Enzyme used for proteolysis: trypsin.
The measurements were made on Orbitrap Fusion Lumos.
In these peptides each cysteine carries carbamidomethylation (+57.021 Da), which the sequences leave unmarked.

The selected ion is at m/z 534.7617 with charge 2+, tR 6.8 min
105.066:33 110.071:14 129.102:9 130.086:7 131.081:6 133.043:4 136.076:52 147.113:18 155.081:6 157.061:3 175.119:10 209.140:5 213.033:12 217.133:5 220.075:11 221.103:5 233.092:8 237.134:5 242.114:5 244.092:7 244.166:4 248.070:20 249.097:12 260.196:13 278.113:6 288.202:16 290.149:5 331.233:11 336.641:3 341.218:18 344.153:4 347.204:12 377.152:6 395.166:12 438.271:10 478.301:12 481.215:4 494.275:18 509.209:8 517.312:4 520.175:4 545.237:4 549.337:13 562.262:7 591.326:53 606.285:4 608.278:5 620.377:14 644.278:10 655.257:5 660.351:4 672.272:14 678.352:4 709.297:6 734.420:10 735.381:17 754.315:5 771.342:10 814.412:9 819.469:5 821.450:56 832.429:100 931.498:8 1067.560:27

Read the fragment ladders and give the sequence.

Taking the precursor at m/z 534.7617 with its charge of 2+, we get a neutral mass of 1067.509 Da.

y series, read from the C-terminus, starting from water plus a proton (19.018):
y1 147.113: +128.095 = K
y2 260.196: +113.083 = L/I
y3 331.233: +71.037 = A
y4 478.301: +147.068 = F
y5 549.337: +71.036 = A
y6 620.377: +71.040 = A
y7 734.420: +114.043 = N
y8 821.450: +87.030 = S
MH+ minus the last y ion: 247.07 = a gap that fits C(+57.02) + S (order open)

These singly charged ions give only part of the sequence: [247.07 Da]SNAAFALK. L stands for leucine or isoleucine, which have the same mass.

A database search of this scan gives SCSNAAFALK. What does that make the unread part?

Gap 247.07 -> SC(+57.02) (247.063)
Its calculated mass is 1067.507 Da, and the precursor gives 1067.509.

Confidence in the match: 99%
Assigned peaks: 821.450 = y8 | 248.070 = b2 | 147.113 = y1 | 620.377 = y6 | 549.337 = y5 | 260.196 = y2 | 478.301 = y4 | 220.075 = a2 | 331.233 = y3 | 734.420 = y7 | 129.102 = y1-H2O | 130.086 = y1-NH3 | 290.149 = internal AAF | 344.153 = internal SNAA | 133.043 = imm(C(cam))